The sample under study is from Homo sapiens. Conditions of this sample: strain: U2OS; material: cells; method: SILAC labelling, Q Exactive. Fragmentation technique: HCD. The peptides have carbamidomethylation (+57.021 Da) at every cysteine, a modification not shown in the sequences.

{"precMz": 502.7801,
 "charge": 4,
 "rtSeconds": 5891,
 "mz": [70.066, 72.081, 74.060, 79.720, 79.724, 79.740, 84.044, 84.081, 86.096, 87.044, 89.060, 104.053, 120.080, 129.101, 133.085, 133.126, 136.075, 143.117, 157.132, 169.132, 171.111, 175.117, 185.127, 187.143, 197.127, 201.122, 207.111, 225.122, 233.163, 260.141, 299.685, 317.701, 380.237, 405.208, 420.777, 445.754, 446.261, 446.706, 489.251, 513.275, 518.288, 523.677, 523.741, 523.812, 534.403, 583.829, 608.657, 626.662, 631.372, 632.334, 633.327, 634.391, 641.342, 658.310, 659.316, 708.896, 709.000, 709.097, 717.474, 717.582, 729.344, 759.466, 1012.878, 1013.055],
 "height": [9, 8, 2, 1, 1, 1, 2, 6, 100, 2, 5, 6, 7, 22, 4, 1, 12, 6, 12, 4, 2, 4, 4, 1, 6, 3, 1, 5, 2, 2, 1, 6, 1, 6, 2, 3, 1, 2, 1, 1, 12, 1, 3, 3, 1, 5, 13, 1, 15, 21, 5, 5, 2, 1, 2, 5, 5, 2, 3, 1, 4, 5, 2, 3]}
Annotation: 175.117: y1 +R | 405.208: y3 +TE | 518.288: y4 +L | 631.372: y5 +I | 759.466: y6 +K | 380.237: y6²⁺ | 445.754: y7²⁺ +M | 583.829: y9²⁺ +YL | 641.342: y10²⁺ +D | 608.657: y15³⁺ | 632.334: y16³⁺ +A | 185.127: b2 +LA | 513.275: b5 +GRD | 157.132: a2 | 260.141: int. MK | 74.060: immonium T | 84.044: immonium E-H2O | 84.081: immonium K-NH3 | 86.096: immonium L/I | 104.053: immonium M | 136.075: immonium Y
Candidate: LAGRDLTDYLMKILTER (prob. 0.99)
Modifications: none | Chemical formula: C88H150N24O27S | Precursor error: +4.5 ppm | Explained intensity: 60% | Measured neutral mass: 2007.091 Da | Order taken from the database: G3-D5, L6-T7, Y9-L10, T15-E16